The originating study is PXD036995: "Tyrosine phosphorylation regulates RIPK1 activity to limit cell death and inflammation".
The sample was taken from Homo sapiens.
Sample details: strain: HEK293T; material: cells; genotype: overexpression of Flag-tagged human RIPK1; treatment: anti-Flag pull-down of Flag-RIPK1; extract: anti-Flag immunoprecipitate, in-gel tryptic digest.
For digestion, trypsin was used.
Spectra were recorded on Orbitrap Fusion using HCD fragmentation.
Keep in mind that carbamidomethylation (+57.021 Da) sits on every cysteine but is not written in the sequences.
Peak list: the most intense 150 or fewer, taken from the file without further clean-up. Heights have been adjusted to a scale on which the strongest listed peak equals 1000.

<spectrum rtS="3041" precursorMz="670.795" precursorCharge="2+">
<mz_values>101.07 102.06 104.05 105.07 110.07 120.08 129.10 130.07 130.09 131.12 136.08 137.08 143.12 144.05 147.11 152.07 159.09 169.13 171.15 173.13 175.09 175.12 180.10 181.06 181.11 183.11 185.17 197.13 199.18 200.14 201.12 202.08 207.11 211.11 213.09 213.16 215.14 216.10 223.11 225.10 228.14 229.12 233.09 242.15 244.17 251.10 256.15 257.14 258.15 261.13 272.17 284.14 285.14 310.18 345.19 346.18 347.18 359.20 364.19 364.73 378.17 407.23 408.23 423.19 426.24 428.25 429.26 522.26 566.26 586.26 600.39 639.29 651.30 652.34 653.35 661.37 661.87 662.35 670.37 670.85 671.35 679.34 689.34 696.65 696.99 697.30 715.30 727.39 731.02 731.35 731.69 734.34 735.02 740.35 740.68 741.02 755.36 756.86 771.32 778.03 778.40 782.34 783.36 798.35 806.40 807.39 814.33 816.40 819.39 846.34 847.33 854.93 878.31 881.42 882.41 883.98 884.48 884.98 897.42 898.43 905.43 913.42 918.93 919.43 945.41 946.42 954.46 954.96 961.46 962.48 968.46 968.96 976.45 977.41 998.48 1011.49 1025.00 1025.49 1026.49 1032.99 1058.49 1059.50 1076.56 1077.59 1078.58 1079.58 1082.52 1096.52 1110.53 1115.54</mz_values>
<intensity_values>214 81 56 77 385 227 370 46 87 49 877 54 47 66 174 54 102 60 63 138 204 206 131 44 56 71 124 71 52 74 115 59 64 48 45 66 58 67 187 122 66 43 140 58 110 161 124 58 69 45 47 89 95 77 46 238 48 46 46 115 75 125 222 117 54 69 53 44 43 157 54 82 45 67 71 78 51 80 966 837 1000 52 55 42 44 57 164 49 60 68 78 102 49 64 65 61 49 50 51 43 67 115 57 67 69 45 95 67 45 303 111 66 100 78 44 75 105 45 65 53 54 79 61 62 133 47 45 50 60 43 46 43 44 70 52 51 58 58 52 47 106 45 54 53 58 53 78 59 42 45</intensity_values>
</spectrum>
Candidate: YSLVM(+31.99)EYM(+15.99)EK - 0.40
Fragment matches:
136.08 → immonium Y
129.10 → y1-H2O
346.18 → b3-H2O
223.11 → a2
147.11 → y1
715.30 → y5
251.10 → b2
586.26 → y4
233.09 → b2-H2O
423.19 → y3
814.33 → y6-CH4SO
130.09 → y1-NH3
102.06 → immonium E
977.41 → y7
258.15 → y2-H2O
104.05 → immonium M
137.08 → immonium Y isotope
1026.49 → y8-CH4SO
347.18 → b3-H2O isotope
359.20 → y3-CH4SO
364.19 → b3
651.30 → y5-CH4SO
522.26 → y4-CH4SO